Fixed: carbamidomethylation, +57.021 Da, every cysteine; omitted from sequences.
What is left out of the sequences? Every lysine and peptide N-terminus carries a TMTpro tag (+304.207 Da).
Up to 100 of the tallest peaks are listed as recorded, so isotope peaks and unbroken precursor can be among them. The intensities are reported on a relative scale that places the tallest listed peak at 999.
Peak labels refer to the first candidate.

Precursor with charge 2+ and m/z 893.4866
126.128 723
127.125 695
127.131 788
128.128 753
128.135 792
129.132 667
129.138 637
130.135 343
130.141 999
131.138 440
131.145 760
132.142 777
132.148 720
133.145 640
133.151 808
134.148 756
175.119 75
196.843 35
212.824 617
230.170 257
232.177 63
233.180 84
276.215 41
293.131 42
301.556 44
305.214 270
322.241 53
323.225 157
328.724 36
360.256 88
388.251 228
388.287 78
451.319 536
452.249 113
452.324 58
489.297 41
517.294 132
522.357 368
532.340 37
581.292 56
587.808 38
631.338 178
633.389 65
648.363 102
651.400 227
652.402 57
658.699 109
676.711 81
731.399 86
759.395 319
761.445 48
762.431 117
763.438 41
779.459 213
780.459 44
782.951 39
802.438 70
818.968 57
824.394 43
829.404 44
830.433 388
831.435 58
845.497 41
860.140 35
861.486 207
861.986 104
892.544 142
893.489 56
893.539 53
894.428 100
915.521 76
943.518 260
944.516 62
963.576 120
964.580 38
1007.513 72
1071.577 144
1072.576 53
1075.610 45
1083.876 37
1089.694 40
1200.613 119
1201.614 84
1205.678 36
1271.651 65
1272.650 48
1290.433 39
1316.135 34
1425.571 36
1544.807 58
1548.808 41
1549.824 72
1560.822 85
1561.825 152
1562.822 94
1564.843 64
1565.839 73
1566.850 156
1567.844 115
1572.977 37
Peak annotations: y1 +K at 451.319, y2 +A at 522.357, y3 +E at 651.400, y4 +Q at 779.459, y6 +AL at 963.576, y8 +NQ at 1205.678, b1 +M[Oxidation] at 452.249, b2 +E at 581.292, b6 at 1007.513, y3-H2O at 633.389, y4-H2O at 761.445, y4-NH3 at 762.431, b2-CH4SO at 517.294, b3-CH4SO at 631.338, b4-CH4SO at 759.395, b5-CH4SO at 830.433, b6-CH4SO at 943.518, b7-CH4SO at 1071.577, b8-CH4SO at 1200.613, b9-CH4SO at 1271.651, prec-CH4SO++ at 861.486, prec++ at 893.489, intact tag at 305.214, tag reporter at 126.128, tag reporter at 127.125, tag reporter at 127.131, tag reporter at 128.128, tag reporter at 128.135, tag reporter at 129.132, tag reporter at 129.138, tag reporter at 130.135, tag reporter at 130.141, tag reporter at 131.138, tag reporter at 131.145, tag reporter at 132.142, tag reporter at 132.148, tag reporter at 133.145, tag reporter at 133.151, tag reporter at 134.148, y1 iso1 at 452.324, y3 iso1 at 652.402, y4-NH3 iso1 at 763.438, y4 iso1 at 780.459, b5-CH4SO iso1 at 831.435, prec-CH4SO++ iso1 at 861.986, b6-CH4SO iso1 at 944.516, y6 iso1 at 964.580, b7-CH4SO iso1 at 1072.576, b8-CH4SO iso1 at 1201.614, b9-CH4SO iso1 at 1272.650
Peptide matches:
1. M[Oxidation]ENQALQEAK | 0.99
Monoisotopic mass: 1784.9588 Da | Precursor error: -0.1 ppm | Intensity explained: 79%

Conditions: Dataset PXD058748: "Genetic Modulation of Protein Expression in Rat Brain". Sampled organism(s): Rattus norvegicus. Protease for the digest: trypsin. Spectra were acquired by HCD fragmentation; the instrument was Orbitrap Fusion.